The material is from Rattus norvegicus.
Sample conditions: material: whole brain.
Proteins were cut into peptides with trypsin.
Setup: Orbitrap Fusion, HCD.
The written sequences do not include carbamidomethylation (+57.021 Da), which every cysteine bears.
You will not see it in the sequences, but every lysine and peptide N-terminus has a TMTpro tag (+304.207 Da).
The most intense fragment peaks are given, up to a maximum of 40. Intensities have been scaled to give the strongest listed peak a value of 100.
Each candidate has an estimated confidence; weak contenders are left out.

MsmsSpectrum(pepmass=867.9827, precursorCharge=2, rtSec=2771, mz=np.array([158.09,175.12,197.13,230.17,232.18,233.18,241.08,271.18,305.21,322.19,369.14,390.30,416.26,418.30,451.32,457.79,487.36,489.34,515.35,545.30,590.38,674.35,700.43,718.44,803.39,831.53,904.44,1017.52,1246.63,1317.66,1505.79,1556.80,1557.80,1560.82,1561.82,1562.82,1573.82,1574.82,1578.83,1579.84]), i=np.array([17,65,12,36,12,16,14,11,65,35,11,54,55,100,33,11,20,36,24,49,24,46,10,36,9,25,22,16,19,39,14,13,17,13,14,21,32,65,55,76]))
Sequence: LATQLTEEEQIR
Confidence in the match: 99%
Elemental formula: C68[13C]7H128N18[15N]2O26
Monoisotopic mass: 1733.9484 Da
Explained intensity: 56%
Backbone bonds with an ion: 10 of 11
Order not shown by the fragments: Q10-I11
Ions assigned: {"158.09": "y1-NH3", "175.12": "y1", "271.18": "y2-NH3", "305.21": "cleaved tag", "390.30": "a1", "416.26": "y3", "418.30": "b1", "489.34": "b2", "545.30": "y4", "590.38": "b3", "674.35": "y5", "700.43": "b4-H2O", "718.44": "b4", "803.39": "y6", "831.53": "b5", "904.44": "y7", "1017.52": "y8", "1246.63": "y10", "1317.66": "y11"}